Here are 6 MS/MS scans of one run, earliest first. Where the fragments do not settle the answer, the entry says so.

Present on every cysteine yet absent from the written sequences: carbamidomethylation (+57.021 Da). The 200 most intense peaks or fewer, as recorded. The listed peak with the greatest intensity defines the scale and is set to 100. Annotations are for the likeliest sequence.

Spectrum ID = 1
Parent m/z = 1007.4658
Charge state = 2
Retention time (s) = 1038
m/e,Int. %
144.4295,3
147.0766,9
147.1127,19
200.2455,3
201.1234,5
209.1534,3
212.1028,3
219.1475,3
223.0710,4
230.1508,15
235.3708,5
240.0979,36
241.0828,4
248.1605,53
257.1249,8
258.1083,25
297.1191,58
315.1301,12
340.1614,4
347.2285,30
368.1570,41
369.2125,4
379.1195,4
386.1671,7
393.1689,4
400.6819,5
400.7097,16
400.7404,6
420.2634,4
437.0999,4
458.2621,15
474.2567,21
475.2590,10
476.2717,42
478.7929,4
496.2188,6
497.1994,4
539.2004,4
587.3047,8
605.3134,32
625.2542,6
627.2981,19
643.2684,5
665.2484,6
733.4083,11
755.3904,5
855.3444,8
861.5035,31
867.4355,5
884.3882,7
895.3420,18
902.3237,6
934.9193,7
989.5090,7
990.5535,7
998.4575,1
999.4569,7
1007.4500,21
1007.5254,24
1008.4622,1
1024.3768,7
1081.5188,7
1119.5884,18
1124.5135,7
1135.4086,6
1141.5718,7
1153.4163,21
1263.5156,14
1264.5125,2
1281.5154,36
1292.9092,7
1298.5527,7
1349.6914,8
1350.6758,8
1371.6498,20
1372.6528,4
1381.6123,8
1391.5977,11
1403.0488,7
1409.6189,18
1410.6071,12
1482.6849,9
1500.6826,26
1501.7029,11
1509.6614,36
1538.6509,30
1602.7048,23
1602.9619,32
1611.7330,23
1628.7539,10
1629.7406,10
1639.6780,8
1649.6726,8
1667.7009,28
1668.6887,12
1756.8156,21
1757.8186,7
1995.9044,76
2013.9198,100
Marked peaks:
- 147.1127: y1 +K
- 248.1605: y2 +T
- 347.2285: y3 +V
- 476.2717: y4 +E
- 605.3134: y5 +E
- 733.4083: y6 +K
- 861.5035: y7 +K
- 990.5535: y8 +E
- 1119.5884: y9 +E
- 1371.6498: y11 +TE[Cation:Na]
- 1628.7539: y13 +QE
- 1756.8156: y15 +GA
- 258.1083: b2 +EQ
- 315.1301: b3 +G
- 386.1671: b4 +A
- 643.2684: b6 +QE
- 895.3420: b8 +TE[Cation:Na]
- 1024.3768: b9 +E
- 1153.4163: b10 +E
- 1281.5154: b11 +K
- 1409.6189: b12 +K
- 1538.6509: b13 +E
- 1667.7009: b14 +E
- 230.1508: y2-H2O
- 458.2621: y4-H2O
- 587.3047: y5-H2O
- 627.2981: y10-NH3 2+
- 1482.6849: y12-H2O
- 1611.7330: y13-NH3
- 240.0979: b2-H2O
- 241.0828: b2-NH3
- 297.1191: b3-H2O
- 368.1570: b4-H2O
- 496.2188: b5-H2O
- 497.1994: b5-NH3
- 625.2542: b6-H2O
- 1135.4086: b10-H2O
- 1263.5156: b11-H2O
- 1391.5977: b12-H2O
- 1381.6123: a12
- 998.4575: parent-H2O 2+
- 2013.9198: parent
- 201.1234: int(VT)
- 257.1249: int(QGA)
- 1264.5125: b11-H2O M+1
- 1372.6528: y11 M+1
- 1757.8186: y15 M+1
Putative peptide: EQGAQETEEEKKEEVTK plus a sodium ion in place of a proton (+21.982 Da), site not determined
Est. probability: 90%
Alternatives: none in contention

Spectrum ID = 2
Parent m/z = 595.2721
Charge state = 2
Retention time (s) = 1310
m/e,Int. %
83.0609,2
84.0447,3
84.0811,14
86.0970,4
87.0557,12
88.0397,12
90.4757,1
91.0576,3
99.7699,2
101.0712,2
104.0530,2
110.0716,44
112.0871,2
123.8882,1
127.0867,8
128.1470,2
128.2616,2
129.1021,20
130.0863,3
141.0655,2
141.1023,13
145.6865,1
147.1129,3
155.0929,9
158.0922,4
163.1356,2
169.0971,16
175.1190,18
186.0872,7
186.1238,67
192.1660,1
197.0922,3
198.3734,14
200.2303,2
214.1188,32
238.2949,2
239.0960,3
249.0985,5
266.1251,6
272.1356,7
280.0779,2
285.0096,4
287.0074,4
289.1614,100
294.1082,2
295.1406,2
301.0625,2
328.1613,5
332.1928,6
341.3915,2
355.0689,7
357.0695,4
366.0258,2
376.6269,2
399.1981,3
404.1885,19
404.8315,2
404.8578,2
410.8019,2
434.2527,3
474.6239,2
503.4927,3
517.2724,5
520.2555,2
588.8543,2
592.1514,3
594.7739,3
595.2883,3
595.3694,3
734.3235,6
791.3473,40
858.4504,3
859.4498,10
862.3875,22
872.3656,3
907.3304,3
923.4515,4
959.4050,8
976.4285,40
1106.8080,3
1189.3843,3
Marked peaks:
- 175.1190: y1 +R
- 289.1614: y2 +N
- 404.1885: y3 +N[Deamidated]
- 517.2724: y4 +I
- 734.3235: y6 +GC
- 791.3473: y7 +G
- 862.3875: y8 +A
- 976.4285: y9 +N
- 214.1188: b2 +NV
- 328.1613: b3 +N
- 399.1981: b4 +A
- 158.0922: y1-NH3
- 272.1356: y2-NH3
- 959.4050: y9-NH3
- 197.0922: b2-NH3
- 87.0557: a1
- 186.1238: a2
- 186.0872: int(NA)
- 86.0970: imm L/I
- 112.0871: imm R-NH3
Putative peptide: NVNAGGCIN[Deamidated]NR
Est. probability: 99%
Alternatives: none in contention
Mass error: -0.8 ppm

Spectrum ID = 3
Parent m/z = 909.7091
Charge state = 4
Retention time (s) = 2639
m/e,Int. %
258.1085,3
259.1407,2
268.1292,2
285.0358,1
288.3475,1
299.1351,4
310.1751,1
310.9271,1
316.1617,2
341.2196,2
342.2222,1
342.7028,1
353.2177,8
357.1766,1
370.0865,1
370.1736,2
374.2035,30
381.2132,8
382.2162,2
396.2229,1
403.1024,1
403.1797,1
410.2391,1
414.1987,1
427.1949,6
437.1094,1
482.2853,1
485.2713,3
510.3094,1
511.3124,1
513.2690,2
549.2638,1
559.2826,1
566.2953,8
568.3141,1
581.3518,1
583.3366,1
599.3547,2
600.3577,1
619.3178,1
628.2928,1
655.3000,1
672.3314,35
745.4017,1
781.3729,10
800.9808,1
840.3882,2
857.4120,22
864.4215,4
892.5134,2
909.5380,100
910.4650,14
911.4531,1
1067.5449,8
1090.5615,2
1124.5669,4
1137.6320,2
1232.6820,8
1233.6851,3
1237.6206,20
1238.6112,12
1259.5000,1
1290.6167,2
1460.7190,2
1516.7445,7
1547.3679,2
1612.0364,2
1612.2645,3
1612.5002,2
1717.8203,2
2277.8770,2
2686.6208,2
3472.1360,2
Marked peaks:
- 374.2035: y4
- 559.2826: y6 +GQ
- 672.3314: y7 +P[Oxidation]
- 857.4120: y9 +GQ
- 1067.5449: y11 +PI
- 1124.5669: y12 +G
- 1237.6206: y13 +P[Oxidation]
- 619.3178: y13 2+
- 353.2177: b4
- 410.2391: b5 +G
- 357.1766: y4-NH3
- 655.3000: y7-NH3
- 840.3882: y9-NH3
- 258.1085: int(GSP[Oxidation])
- 268.1292: int(P[Oxidation]GP)
- 299.1351: int(GQP[Oxidation])
- 341.2196: int(IGGI)
- 370.1736: int(PSGQ)
- 381.2132: int(P[Oxidation]GPI)
- 396.2229: int(PIGQ)
- 427.1949: int(QP[Oxidation]GQ)
- 566.2953: int(P[Oxidation]GPIGQ)
- 342.2222: int(IGGI) M+1
- 382.2162: int(P[Oxidation]GPI) M+1
Putative peptide: VGVPGSP[Oxidation]GSIGGIGDRGP[Oxidation]P[Oxidation]GPIGPSGQP[Oxidation]GPIGQP[Oxidation]GQP[Oxidation]GGK
Est. probability: 15%
Alternatives: VGVPGSP[Oxidation]GSIGGIGDRGPP[Oxidation]GPIGP[Oxidation]SGQP[Oxidation]GPIGQP[Oxidation]GQP[Oxidation]GGK, probability 10%; VGVP[Oxidation]GSPGSIGGIGDRGP[Oxidation]P[Oxidation]GPIGPSGQP[Oxidation]GPIGQP[Oxidation]GQP[Oxidation]GGK, probability 5%; VGVP[Oxidation]GSPGSIGGIGDRGPP[Oxidation]GPIGP[Oxidation]SGQP[Oxidation]GPIGQP[Oxidation]GQP[Oxidation]GGK, probability 5%
The doubt is over which residue is modified.

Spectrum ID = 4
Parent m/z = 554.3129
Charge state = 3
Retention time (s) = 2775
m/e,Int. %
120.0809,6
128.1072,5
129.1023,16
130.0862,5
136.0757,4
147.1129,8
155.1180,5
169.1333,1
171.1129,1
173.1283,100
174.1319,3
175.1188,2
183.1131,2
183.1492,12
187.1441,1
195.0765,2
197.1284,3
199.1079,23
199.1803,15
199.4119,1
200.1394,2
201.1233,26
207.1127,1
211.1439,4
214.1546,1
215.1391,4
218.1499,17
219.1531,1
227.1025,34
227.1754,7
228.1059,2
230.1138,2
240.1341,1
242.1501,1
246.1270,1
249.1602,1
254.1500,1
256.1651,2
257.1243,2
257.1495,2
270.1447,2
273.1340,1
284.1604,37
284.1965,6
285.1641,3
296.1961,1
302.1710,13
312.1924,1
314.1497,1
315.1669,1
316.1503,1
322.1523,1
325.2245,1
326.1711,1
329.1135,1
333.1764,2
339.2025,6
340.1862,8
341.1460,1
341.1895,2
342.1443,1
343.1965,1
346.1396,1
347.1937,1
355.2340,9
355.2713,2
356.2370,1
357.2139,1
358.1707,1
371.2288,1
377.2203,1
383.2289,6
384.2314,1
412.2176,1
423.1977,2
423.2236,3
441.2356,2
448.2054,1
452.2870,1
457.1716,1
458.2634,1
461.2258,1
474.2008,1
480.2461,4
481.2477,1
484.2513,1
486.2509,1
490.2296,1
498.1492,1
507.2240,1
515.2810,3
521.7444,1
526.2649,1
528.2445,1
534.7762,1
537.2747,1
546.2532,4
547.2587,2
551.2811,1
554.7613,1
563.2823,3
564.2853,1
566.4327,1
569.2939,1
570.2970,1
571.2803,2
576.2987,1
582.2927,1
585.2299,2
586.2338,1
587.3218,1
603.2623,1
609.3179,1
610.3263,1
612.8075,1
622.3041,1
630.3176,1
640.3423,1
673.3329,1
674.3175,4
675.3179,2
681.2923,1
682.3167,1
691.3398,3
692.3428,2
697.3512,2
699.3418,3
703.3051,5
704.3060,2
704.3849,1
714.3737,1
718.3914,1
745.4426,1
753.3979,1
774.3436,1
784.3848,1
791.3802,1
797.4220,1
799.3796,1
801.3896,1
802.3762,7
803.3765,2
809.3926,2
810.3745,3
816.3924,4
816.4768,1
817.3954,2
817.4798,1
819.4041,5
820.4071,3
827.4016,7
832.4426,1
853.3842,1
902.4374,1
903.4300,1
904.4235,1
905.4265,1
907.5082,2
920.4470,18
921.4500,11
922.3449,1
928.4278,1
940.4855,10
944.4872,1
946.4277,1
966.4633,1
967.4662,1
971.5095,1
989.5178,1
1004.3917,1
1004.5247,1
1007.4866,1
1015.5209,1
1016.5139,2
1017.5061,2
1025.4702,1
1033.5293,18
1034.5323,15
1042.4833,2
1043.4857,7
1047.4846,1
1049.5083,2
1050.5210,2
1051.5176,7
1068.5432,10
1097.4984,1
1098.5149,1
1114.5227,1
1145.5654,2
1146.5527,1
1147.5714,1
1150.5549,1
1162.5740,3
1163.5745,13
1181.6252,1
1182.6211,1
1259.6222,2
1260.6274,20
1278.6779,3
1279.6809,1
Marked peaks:
- 147.1129: y1 +K
- 347.1937: y3 +AE
- 484.2513: y4 +H
- 571.2803: y5 +S
- 699.3418: y6 +Q
- 827.4016: y7 +Q
- 940.4855: y8 +I
- 1068.5432: y9 +Q
- 534.7762: y9 2+
- 1181.6252: y10 +I
- 1278.6779: y11 +P
- 227.1754: b2 +LL
- 284.1965: b3 +G
- 129.1023: y1-H2O
- 130.0862: y1-NH3
- 682.3167: y6-NH3
- 809.3926: y7-H2O
- 810.3745: y7-NH3
- 1051.5176: y9-NH3
- 526.2649: y9-NH3 2+
- 199.1803: a2
- 1182.6211: y10 M+1
- 1279.6809: y11 M+1
Putative peptide: LLGVPIQIQQSHAEK
Est. probability: 85%
Alternatives: none in contention
Mass error: -8.4 ppm; Organism: Schistosoma mansoni

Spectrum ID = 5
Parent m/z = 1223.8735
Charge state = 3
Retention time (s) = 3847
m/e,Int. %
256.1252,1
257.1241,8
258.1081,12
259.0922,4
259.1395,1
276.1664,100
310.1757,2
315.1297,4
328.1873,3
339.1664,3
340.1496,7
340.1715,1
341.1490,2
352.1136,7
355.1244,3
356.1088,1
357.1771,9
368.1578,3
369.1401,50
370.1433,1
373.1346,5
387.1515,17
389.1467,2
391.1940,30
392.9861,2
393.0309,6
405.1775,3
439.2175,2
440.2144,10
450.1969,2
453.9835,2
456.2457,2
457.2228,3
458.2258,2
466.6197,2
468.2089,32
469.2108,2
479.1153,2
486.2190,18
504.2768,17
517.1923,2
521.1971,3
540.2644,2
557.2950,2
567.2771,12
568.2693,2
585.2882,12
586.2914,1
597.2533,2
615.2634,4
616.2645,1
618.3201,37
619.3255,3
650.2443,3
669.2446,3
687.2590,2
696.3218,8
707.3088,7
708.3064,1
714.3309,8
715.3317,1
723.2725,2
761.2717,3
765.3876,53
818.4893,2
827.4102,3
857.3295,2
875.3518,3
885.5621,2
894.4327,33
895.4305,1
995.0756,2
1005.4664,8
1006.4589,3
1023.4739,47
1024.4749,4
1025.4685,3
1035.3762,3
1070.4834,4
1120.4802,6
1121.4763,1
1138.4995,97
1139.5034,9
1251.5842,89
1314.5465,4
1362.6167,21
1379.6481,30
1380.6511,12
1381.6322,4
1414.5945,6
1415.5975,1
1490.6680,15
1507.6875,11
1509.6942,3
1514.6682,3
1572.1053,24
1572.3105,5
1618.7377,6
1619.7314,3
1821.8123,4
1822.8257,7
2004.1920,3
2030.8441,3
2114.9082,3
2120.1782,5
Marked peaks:
- 276.1664: y2 +TR
- 391.1940: y3 +D
- 504.2768: y4 +L
- 618.3201: y5 +N
- 765.3876: y6 +F
- 894.4327: y7 +E
- 1023.4739: y8 +E
- 1138.4995: y9 +D
- 1251.5842: y10 +L
- 1379.6481: y11 +Q
- 1507.6875: y12 +Q
- 1821.8123: y15 +GEQ
- 259.0922: b2 +EQ[Deamidated]
- 387.1515: b3 +Q
- 486.2190: b4 +V
- 585.2882: b5 +V
- 714.3309: b6 +E
- 827.4102: b7 +L
- 259.1395: y2-NH3
- 1005.4664: y8-H2O
- 1120.4802: y9-H2O
- 1362.6167: y11-NH3
- 1490.6680: y12-NH3
- 1618.7377: y13-NH3
- 369.1401: b3-H2O
- 468.2089: b4-H2O
- 567.2771: b5-H2O
- 696.3218: b6-H2O
- 458.2258: a4
- 557.2950: a5
- 257.1241: int(QQ)
- 258.1081: int(Q[Deamidated]Q)
- 310.1757: int(VVE-H2O)
- 315.1297: int(GEQ)
- 328.1873: int(VVE)
- 355.1244: int(NEE-H2O)
- 357.1771: int(Q[Deamidated]QV)
- 373.1346: int(NEE)
- 456.2457: int(Q[Deamidated]QVV)
- 521.1971: int(NYQD)
- 370.1433: b3-H2O M+1
- 469.2108: b4-H2O M+1
- 586.2914: b5 M+1
- 619.3255: y5 M+1
- 715.3317: b6 M+1
- 895.4305: y7 M+1
- 1024.4749: y8 M+1
- 1121.4763: y9-H2O M+1
- 1139.5034: y9 M+1
- 1380.6511: y11 M+1
- 1619.7314: y13-NH3 M+1
- 1822.8257: y15 M+1
Putative peptide: EQ[Deamidated]QVVELNEENYQDEGEQQQLDEEFNLDTR
Est. probability: 55%
Alternatives: EQQ[Deamidated]VVELNEENYQDEGEQQQLDEEFNLDTR, probability 45%
The doubt is over which residue is modified.
Organism: Schistosoma mansoni

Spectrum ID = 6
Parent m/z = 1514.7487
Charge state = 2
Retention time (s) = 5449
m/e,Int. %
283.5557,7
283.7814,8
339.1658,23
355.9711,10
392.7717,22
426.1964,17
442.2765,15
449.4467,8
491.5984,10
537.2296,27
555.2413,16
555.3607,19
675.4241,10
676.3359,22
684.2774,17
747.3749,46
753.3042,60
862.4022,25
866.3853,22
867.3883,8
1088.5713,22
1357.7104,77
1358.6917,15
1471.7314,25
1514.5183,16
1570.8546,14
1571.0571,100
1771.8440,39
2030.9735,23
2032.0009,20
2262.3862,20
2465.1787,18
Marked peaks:
- 676.3359: y6
- 747.3749: y7 +A
- 862.4022: y8 +D
- 1088.5713: y10 +LL
- 1357.7104: y13 +PTA
- 1471.7314: y14 +N
- 1771.8440: y17 +NDA
- 339.1658: b4
- 426.1964: b5 +S
- 555.2413: b6 +E
- 684.2774: b7 +E
- 537.2296: b6-H2O
- 753.3042: b8-H2O
- 866.3853: b9-H2O
- 867.3883: b9-H2O M+1
Putative peptide: IN[Ammonia-loss]GASEESLIFLNDANPTALLDASANTQR
Est. probability: 35%
Alternatives: none in contention

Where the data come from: The sample was sourced from Schistosoma mansoni. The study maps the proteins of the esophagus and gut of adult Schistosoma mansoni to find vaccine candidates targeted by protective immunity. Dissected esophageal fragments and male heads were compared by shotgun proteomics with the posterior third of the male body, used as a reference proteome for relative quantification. Experimental condition: material: esophageal fragment; time: adult, 45 days after mouse infection. Enzyme used for proteolysis: trypsin.